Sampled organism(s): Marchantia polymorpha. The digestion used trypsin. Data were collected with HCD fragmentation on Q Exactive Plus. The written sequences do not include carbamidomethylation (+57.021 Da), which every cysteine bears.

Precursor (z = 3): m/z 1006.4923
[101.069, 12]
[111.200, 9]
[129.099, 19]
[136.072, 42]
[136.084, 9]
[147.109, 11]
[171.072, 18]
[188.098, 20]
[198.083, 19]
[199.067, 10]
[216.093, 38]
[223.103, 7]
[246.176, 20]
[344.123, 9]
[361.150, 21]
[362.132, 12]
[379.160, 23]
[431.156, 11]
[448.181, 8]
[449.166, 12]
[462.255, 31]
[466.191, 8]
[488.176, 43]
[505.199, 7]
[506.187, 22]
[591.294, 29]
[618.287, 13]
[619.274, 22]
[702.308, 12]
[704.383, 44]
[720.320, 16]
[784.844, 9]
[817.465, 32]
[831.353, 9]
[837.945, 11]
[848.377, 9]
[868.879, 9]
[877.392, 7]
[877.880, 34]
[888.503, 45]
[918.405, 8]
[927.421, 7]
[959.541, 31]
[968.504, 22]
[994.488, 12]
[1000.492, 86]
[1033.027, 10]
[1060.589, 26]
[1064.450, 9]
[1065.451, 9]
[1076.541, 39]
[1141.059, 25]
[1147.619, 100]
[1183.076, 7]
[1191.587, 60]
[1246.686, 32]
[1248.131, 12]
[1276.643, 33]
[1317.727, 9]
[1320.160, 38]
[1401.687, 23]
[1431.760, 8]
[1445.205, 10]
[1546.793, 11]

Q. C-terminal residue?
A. It is lysine (K).

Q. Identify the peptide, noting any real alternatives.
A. QSYSGLTESEGGFKDNAVSTAAILESEVK, confident

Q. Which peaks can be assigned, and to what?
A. b3-H2O at 361.150; b3-NH3 at 362.132; b3 at 379.160; b4-H2O at 448.181; b4-NH3 at 449.166; y4 at 462.255; b4 at 466.191; b5-H2O at 505.199; b5-NH3 at 506.187; y5 at 591.294; b6-H2O at 618.287; b6-NH3 at 619.274; y6 at 704.383; b7-NH3 at 720.320; b15-H2O++ at 784.844; y7 at 817.465; y16++ at 837.945; b8-H2O at 848.377; b17-H2O++ at 877.392; b17-NH3++ at 877.880; y8 at 888.503; b18-NH3++ at 927.421; y9 at 959.541; y19++ at 968.504; p-H2O+++ at 1000.492; y20++ at 1033.027; y10 at 1060.589; b10-H2O at 1064.450; b10-H2O isotope at 1065.451; y21++ at 1076.541; y22++ at 1141.059; y11 at 1147.619; y23-NH3++ at 1183.076; y23++ at 1191.587; y12 at 1246.686; y24++ at 1248.131; y25++ at 1276.643; y13 at 1317.727; y26++ at 1320.160; y27++ at 1401.687; y14 at 1431.760; y28++ at 1445.205; y15 at 1546.793

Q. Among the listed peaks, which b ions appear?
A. b3 and b4.

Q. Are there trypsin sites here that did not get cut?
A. 1 found, after K14.

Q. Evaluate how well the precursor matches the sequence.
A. The m/z should be 1006.4910 in theory, so the error is +1.2 ppm.